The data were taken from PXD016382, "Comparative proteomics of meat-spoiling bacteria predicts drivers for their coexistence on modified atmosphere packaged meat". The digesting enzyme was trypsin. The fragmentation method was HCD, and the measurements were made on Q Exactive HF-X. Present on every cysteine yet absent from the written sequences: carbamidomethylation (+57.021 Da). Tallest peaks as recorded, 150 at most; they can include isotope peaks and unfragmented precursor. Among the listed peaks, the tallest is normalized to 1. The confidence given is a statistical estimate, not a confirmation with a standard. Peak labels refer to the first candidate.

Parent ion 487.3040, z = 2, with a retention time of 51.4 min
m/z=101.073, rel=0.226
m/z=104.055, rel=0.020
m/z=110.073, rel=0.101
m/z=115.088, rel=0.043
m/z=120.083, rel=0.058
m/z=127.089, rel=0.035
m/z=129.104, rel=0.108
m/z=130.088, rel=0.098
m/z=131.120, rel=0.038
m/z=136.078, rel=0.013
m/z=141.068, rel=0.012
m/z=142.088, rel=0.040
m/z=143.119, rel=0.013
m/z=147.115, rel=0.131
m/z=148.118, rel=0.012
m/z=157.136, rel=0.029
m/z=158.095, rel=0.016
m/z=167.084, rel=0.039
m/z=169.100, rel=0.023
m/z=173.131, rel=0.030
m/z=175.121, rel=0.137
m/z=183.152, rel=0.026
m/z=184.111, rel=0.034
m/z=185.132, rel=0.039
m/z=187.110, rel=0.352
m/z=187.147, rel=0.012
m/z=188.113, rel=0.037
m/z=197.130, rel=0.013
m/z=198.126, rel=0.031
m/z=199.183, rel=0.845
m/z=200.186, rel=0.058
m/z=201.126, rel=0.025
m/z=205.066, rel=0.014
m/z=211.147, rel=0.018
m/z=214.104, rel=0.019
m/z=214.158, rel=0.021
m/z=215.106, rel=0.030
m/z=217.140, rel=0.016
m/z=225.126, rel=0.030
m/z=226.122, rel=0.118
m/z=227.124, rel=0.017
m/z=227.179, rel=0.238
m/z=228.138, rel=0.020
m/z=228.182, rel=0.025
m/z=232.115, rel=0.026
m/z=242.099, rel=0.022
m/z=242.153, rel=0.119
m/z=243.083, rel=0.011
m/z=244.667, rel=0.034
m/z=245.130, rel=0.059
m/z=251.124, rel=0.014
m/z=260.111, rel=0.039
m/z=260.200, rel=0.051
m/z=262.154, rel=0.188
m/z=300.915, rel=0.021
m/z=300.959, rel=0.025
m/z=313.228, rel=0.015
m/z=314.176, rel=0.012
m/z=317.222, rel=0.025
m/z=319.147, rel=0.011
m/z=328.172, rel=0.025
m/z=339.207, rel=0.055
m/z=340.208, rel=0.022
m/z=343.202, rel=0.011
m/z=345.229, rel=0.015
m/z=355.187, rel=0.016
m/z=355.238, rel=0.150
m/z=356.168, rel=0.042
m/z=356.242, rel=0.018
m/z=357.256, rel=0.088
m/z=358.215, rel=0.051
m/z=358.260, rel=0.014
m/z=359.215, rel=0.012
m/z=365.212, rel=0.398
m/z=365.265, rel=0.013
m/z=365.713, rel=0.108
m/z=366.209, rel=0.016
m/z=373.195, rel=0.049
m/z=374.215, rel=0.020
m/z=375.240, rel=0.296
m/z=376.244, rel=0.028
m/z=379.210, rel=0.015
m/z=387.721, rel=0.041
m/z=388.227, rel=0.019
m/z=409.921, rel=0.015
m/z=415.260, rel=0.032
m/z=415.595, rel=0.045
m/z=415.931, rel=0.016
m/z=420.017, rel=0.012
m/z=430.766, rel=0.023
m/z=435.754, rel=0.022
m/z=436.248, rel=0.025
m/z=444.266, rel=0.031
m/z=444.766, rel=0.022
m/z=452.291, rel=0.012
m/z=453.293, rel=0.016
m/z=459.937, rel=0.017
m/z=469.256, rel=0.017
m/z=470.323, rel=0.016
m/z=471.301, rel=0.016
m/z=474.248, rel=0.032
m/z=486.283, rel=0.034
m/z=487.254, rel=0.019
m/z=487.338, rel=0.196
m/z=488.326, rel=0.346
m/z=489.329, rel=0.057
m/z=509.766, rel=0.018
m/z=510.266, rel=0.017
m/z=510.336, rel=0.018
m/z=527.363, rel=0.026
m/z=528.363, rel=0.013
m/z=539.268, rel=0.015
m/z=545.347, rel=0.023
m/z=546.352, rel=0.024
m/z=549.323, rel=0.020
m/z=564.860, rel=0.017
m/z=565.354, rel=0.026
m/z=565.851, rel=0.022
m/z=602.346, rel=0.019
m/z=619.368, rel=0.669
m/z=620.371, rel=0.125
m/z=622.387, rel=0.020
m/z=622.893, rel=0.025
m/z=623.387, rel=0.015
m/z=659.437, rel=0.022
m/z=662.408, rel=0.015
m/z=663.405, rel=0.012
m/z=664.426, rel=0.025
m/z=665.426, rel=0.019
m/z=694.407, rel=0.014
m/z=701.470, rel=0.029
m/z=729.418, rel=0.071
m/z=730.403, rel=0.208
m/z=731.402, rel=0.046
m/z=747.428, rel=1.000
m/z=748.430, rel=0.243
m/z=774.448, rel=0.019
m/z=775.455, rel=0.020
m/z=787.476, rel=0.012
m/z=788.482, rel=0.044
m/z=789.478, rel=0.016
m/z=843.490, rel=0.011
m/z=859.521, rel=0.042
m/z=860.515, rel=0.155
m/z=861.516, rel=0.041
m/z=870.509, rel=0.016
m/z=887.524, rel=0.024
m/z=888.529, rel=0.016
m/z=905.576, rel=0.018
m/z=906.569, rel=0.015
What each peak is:
175.121: y1
262.154: y2
375.240: y3
244.667: y4++
619.368: y5
747.428: y6
374.215: y6++
860.515: y7
227.179: b2
355.238: b3
158.095: y1-NH3
245.130: y2-NH3
358.215: y3-NH3
471.301: y4-NH3
602.346: y5-NH3
729.418: y6-H2O
730.403: y6-NH3
365.212: y6-H2O++
843.490: y7-NH3
469.256: b4-NH3
199.183: a2
173.131: internal LS-CO
201.126: internal LS
214.158: internal LQ-CO
232.115: internal QM-CO
242.153: internal LQ
260.111: internal QM
373.195: internal LQM
486.283: internal LQMI
101.073: imm(Q)
104.055: imm(M)
200.186: a2 isotope
228.182: b2 isotope
356.242: b3 isotope
359.215: y3-NH3 isotope
365.713: y6-H2O++ isotope
376.244: y3 isotope
620.371: y5 isotope
731.402: y6-NH3 isotope
748.430: y6 isotope
861.516: y7 isotope
First choice: LLQMILSR (99%)
Mods: none | Matched intensity: 60% | Backbone bonds with an ion: 7 of 7 | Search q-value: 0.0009 | Protein match: Pantothenate kinase (coaA, A0AAW8R7T4) | Protein positions: 102-109 | Protein's organism: Carnobacterium divergens | Measured neutral mass: 972.593 Da
Likely co-fragmented peptide: LAELSLGLR (2+), giving b2 185.132, b3 314.176, y3 345.229, y5 545.347, y7 787.476